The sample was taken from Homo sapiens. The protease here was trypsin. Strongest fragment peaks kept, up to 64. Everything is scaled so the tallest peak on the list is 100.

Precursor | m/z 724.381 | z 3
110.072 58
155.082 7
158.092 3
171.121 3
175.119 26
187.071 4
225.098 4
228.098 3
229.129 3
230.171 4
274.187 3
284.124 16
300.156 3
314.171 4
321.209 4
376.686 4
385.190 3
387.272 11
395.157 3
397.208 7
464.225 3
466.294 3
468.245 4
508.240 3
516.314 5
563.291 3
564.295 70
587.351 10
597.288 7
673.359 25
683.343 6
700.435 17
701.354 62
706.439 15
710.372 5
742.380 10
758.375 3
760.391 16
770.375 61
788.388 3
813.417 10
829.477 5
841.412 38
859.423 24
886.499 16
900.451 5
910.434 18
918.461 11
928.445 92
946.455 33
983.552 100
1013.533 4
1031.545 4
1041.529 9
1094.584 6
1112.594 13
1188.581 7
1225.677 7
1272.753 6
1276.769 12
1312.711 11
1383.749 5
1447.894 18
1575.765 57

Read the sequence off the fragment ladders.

Converting the precursor at m/z 724.381 (3+) to neutral mass gives 2170.121 Da.

Reading the y ions from the C-terminus, with water plus a proton (19.018) as the start:
y1 175.119: +156.101 = R
y2 274.187: +99.068 = V
y3 387.272: +113.085 = L/I
y4 516.314: +129.042 = E
y5 587.351: +71.037 = A
y6 700.435: +113.084 = L/I
y7 829.477: +129.042 = E
y8 886.499: +57.022 = G
y9 983.552: +97.053 = P
y10 1112.594: +129.042 = E
y11 1225.677: +113.083 = L/I
y12 1312.711: +87.034 = S
y13 1383.749: +71.038 = A
MH+ minus the last y ion: 787.38 = a gap of unknown composition

Reading from the N-terminal end, the b series starts at a proton (1.007):
b(n) 564.295: +563.288 = tentatively C(+57.02) + V, or M + Q, after taking off the terminal +304.21, order unknown
b(n) 701.354: +137.059 = H
b(n) 788.388: +87.034 = S
b(n) 859.423: +71.035 = A
b(n) 946.455: +87.032 = S
b(n) 1188.581: +242.126 = tentatively E + L/I, order unknown

That gives [563.288]HSASLEPGELAELVR; these steps do not settle the rest. I and L are not distinguished.

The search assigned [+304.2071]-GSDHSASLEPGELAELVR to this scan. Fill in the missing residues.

563.288 Da is [+304.2071]-GSD, whose residues add up to 563.288.
Whole peptide: calculated 2170.119 Da, measured 2170.121.

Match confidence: 0.99
Annotated peaks: y9 at 983.552 | b7-H2O at 928.445 | b3 at 564.295 | b4 at 701.354 | b5-H2O at 770.375 | immonium H at 110.072 | b6-H2O at 841.412 | b7 at 946.455 | y1 at 175.119 | a4 at 673.359 | b6 at 859.423 | y6 at 700.435 | a5 at 760.391 | y8 at 886.499 | EPG internal at 284.124 | y10 at 1112.594 | a7 at 918.461 | y3 at 387.272 | y12 at 1312.711 | y5 at 587.351 | b8-H2O at 1041.529 | LEPG internal at 397.208 | y11 at 1225.677 | b9 at 1188.581 | PG internal at 155.082 | PGELAE internal at 597.288 | b4-H2O at 683.343 | y10-H2O at 1094.584 | y13 at 1383.749 | y4 at 516.314 | y7 at 829.477 | GE internal at 187.071 | ELA internal at 314.171 | PGELA internal at 468.245 | HS internal at 225.098 | b5 at 788.388 | y1-NH3 at 158.092 | GEL internal at 300.156 | y2 at 274.187